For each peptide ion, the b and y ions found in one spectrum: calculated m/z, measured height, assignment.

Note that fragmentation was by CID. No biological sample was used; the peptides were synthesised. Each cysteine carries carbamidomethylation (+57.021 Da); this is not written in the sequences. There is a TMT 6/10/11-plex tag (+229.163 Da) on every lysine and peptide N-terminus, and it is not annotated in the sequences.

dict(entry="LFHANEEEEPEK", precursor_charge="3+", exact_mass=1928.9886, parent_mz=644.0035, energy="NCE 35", MZ=[602.371, 664.820, 600.298, 627.382, 535.777, 376.276, 471.256, 731.414, 301.689, 505.318, 406.734, 616.796, 713.346, 860.456, 698.419, 777.867, 490.323, 559.774, 343.254, 720.844, 812.462, 989.499, 314.194, 941.504, 1328.632, 349.713, 430.732, 495.253, 794.378, 1070.547, 1118.542, 1199.589], height=[100, 97, 70, 40, 27, 26, 22, 18, 15, 15, 14, 13, 13, 12, 10, 10, 9, 9, 6, 5, 5, 5, 4, 4, 4, 3, 3, 2, 2, 2, 2, 2], annotation=["y(3)", "b(9)^2+", "b(8)^2+", "b(3)", "b(7)^2+", "y(1)", "b(6)^2+", "y(4)", "y(3)^2+", "y(2)", "b(5)^2+", "y(8)^2+", "b(10)^2+", "y(5)", "b(4)", "b(11)^2+", "b(2)", "y(7)^2+", "b(1)", "y(10)^2+", "b(5)", "y(6)", "b(3)^2+", "b(6)", "b(9)", "b(4)^2+", "y(5)^2+", "y(6)^2+", "y(11)^2+", "b(7)", "y(7)", "b(8)"])

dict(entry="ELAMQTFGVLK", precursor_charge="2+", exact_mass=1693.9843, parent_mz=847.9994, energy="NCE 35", MZ=[376.276, 489.360, 645.450, 792.518, 802.433, 543.334, 893.566, 1206.639, 674.374, 1152.665, 1319.723, 359.213, 1223.702, 472.297, 903.481, 1021.624, 1336.786, 1050.549, 1107.571, 588.428, 447.287, 576.836, 668.897], height=[100, 86, 75, 71, 71, 69, 64, 64, 61, 61, 59, 54, 54, 53, 51, 51, 41, 37, 32, 19, 8, 5, 2], annotation=["y(1)", "y(2)", "y(4)", "y(5)", "b(5)", "b(3)", "y(6)", "b(9)", "b(4)", "y(8)", "b(10)", "b(1)", "y(9)", "b(2)", "b(6)", "y(7)", "y(10)", "b(7)", "b(8)", "y(3)", "y(6)^2+", "y(8)^2+", "y(10)^2+"])

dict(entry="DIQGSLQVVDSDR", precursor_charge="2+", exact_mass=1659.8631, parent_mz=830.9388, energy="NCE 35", MZ=[1284.700, 377.178, 345.197, 1075.538, 1486.759, 971.536, 1070.604, 586.340, 1316.680, 730.393, 1169.673, 458.281, 1203.596, 1018.516, 591.273, 643.361, 690.342, 843.477, 492.205, 931.484, 818.400, 345.674, 1371.732, 602.302, 658.844, 509.762], height=[100, 67, 54, 52, 51, 47, 45, 41, 34, 27, 27, 22, 20, 16, 14, 14, 14, 14, 12, 10, 7, 6, 4, 2, 2, 1], annotation=["b(10)", "y(3)", "b(1)", "y(10)", "b(12)", "b(7)", "b(8)", "b(3)", "y(12)", "b(5)", "b(9)", "b(2)", "y(11)", "y(9)", "y(5)", "b(4)", "y(6)", "b(6)", "y(4)", "y(8)", "y(7)", "y(6)^2+", "b(11)", "y(11)^2+", "y(12)^2+", "y(9)^2+"])

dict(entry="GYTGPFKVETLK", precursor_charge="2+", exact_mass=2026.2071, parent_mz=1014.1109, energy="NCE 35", MZ=[719.450, 1437.814, 590.407, 1476.919, 1209.703, 1651.946, 376.276, 818.518, 789.487, 1308.772, 1419.898, 738.963, 1577.967, 769.935, 826.477, 1175.776, 710.452, 1538.862, 450.255, 551.303, 871.019, 489.360, 608.324, 605.355, 852.445, 654.889, 1322.845, 1741.030, 705.377, 588.392, 287.192, 661.926], height=[100, 100, 79, 77, 70, 68, 65, 54, 53, 53, 53, 47, 42, 40, 39, 36, 35, 34, 30, 28, 24, 23, 23, 17, 15, 13, 10, 10, 8, 7, 3, 3], annotation=["y(4)", "b(9)", "y(3)", "y(9)", "b(7)", "b(11)", "y(1)", "y(5)", "y(10)^2+", "b(8)", "y(8)", "y(9)^2+", "y(10)", "b(10)^2+", "b(11)^2+", "y(6)", "y(8)^2+", "b(10)", "b(2)", "b(3)", "y(11)^2+", "y(2)", "b(4)", "b(7)^2+", "b(6)", "b(8)^2+", "y(7)", "y(11)", "b(5)", "y(6)^2+", "b(1)", "y(7)^2+"])

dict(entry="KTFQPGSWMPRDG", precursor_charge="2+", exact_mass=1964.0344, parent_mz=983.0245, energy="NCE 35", MZ=[945.508, 809.944, 1002.446, 963.603, 1378.621, 587.428, 905.393, 1521.829, 761.340, 887.995, 695.898, 602.858, 835.544, 1277.573, 444.220, 1390.788, 559.342, 688.476, 848.372, 1130.505, 575.261, 1204.709, 1618.882, 501.727, 1117.677], height=[100, 46, 18, 17, 11, 10, 9, 8, 7, 7, 6, 5, 5, 5, 4, 4, 3, 3, 3, 3, 2, 2, 2, 1, 1], annotation=["b(12)^2+", "b(10)^2+", "y(9)", "b(4)", "y(12)", "b(1)", "y(8)", "b(9)", "y(6)", "b(11)^2+", "b(8)^2+", "b(7)^2+", "b(3)", "y(11)", "y(4)", "b(8)", "b(6)^2+", "b(2)", "y(7)", "y(10)", "y(5)", "b(7)", "b(10)", "y(9)^2+", "b(6)"])

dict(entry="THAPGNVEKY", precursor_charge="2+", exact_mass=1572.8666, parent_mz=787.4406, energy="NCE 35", MZ=[1035.567, 539.339, 696.904, 468.277, 668.382, 1106.604, 1243.663, 331.218, 767.450, 622.335, 938.514, 518.287, 807.431, 881.493, 906.500, 553.806, 693.388], height=[100, 54, 29, 22, 20, 18, 10, 7, 7, 6, 4, 3, 3, 3, 3, 2, 2], annotation=["y(7)", "y(2)", "b(9)^2+", "b(2)", "y(3)", "y(8)", "y(9)", "b(1)", "y(4)", "y(9)^2+", "y(6)", "y(7)^2+", "b(6)", "y(5)", "b(7)", "y(8)^2+", "b(5)"])

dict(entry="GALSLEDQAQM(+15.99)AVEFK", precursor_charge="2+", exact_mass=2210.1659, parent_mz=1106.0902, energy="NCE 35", MZ=[915.498, 523.344, 800.472, 1296.682, 652.387, 1043.557, 822.492, 1242.653, 376.276, 671.429, 558.345, 751.455, 471.313, 1411.709, 1559.794, 1114.594, 1168.623, 1460.725, 969.528, 1540.751, 1688.836, 1835.905, 358.229, 1389.688, 1653.836, 1740.868, 962.998, 1853.952, 648.845], height=[100, 30, 29, 29, 27, 23, 17, 17, 16, 15, 13, 13, 12, 12, 12, 11, 7, 7, 6, 6, 6, 6, 5, 5, 3, 3, 2, 2, 1], annotation=["b(7)", "y(2)", "b(6)", "y(9)", "y(3)", "b(8)", "y(5)", "b(10)", "y(1)", "b(5)", "b(4)", "y(4)", "b(3)", "y(10)", "b(13)", "b(9)", "y(8)", "b(12)", "y(6)", "y(11)", "b(14)", "b(15)", "b(2)", "b(11)", "y(12)", "y(13)", "y(15)^2+", "y(14)", "y(9)^2+"])

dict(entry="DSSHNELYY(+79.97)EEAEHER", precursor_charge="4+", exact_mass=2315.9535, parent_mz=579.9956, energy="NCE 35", MZ=[571.711, 709.795, 774.316, 450.206, 385.685, 570.263, 441.220, 554.554, 506.749, 653.243, 838.838, 831.328, 328.664, 519.261, 641.300, 588.280, 656.320, 658.262, 321.154, 770.363, 874.356, 304.162, 345.197, 714.955, 221.114, 671.940, 899.406, 600.240, 432.229, 175.119, 938.877, 1012.490, 285.635, 629.251, 1142.415, 1175.553, 1305.478, 381.477, 943.373], height=[100, 64, 45, 44, 41, 38, 32, 28, 27, 26, 26, 24, 19, 19, 15, 14, 14, 14, 12, 10, 10, 9, 9, 9, 7, 7, 7, 6, 5, 4, 4, 4, 3, 3, 3, 2, 2, 1, 1], annotation=["y(8)^2+", "b(9)^2+", "b(10)^2+", "b(6)^2+", "b(5)^2+", "y(4)", "y(3)", "y(12)^3+", "b(7)^2+", "y(9)^2+", "b(11)^2+", "y(12)^2+", "b(4)^2+", "b(3)", "y(5)", "b(8)^2+", "b(4)", "y(15)^3+", "y(5)^2+", "b(5)", "b(12)^2+", "y(2)", "b(1)", "b(15)^3+", "y(3)^2+", "b(14)^3+", "b(6)", "y(13)^3+", "b(2)", "y(1)", "b(13)^2+", "b(7)", "y(4)^2+", "y(14)^3+", "y(8)", "b(8)", "y(9)", "y(8)^3+", "y(14)^2+"])

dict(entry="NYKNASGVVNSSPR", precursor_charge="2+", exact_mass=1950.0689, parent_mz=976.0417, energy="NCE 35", MZ=[1087.549, 753.427, 646.872, 888.986, 902.469, 804.439, 864.534, 1292.736, 796.943, 1049.614, 696.406, 597.338, 1391.805, 840.459, 815.437, 1444.807, 659.347, 1776.964, 1193.668, 560.279, 722.907, 1136.646, 1505.848, 1607.870, 344.213, 1679.912, 978.577, 446.236, 507.276, 758.416, 1592.880, 359.204, 487.257, 544.278], height=[100, 84, 82, 76, 75, 67, 67, 63, 59, 55, 53, 49, 49, 45, 41, 41, 39, 37, 35, 33, 31, 31, 27, 27, 25, 25, 22, 18, 16, 16, 14, 12, 4, 4], annotation=["y(11)", "b(10)^2+", "b(8)^2+", "b(13)^2+", "y(9)", "y(13)^2+", "b(3)", "b(8)", "b(11)^2+", "b(5)", "b(9)^2+", "b(7)^2+", "b(9)", "b(12)^2+", "y(8)", "y(12)", "y(6)", "b(13)", "b(7)", "y(5)", "y(12)^2+", "b(6)", "b(10)", "y(13)", "b(1)", "b(12)", "b(4)", "y(4)", "b(2)", "y(7)", "b(11)", "y(3)", "y(10)^2+", "y(11)^2+"])

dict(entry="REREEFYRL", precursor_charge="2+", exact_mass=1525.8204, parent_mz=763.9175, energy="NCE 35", MZ=[698.370, 671.415, 386.271, 598.335, 727.377, 620.320, 800.458, 856.420, 515.314, 1012.521, 929.500, 1141.564, 1239.632, 451.266, 465.254], height=[100, 24, 17, 13, 13, 7, 7, 7, 6, 6, 5, 4, 2, 1, 1], annotation=["b(8)^2+", "b(3)", "b(1)", "y(4)", "y(5)", "b(7)^2+", "b(4)", "y(6)", "b(2)", "y(7)", "b(5)", "y(8)", "b(7)", "y(3)", "b(5)^2+"])

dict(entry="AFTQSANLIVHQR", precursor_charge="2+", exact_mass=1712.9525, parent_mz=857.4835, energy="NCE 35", MZ=[835.451, 1175.662, 1062.578, 1274.731, 1037.585, 1266.691, 1165.644, 677.382, 949.494, 1413.760, 765.473, 539.305, 652.389, 770.428, 440.236, 950.553, 301.207, 448.276, 764.414, 1539.848, 706.398, 879.516, 549.323, 1411.790, 707.383, 303.178, 633.849], height=[100, 80, 70, 65, 61, 57, 50, 48, 48, 48, 43, 41, 39, 39, 37, 37, 35, 30, 30, 26, 24, 24, 20, 20, 17, 11, 11], annotation=["b(6)", "b(9)", "b(8)", "b(10)", "y(9)", "y(11)", "y(10)", "b(4)", "b(7)", "y(12)", "y(6)", "y(4)", "y(5)", "b(12)^2+", "y(3)", "y(8)", "b(1)", "b(2)", "b(5)", "b(12)", "b(11)^2+", "y(7)", "b(3)", "b(11)", "y(12)^2+", "y(2)", "y(11)^2+"])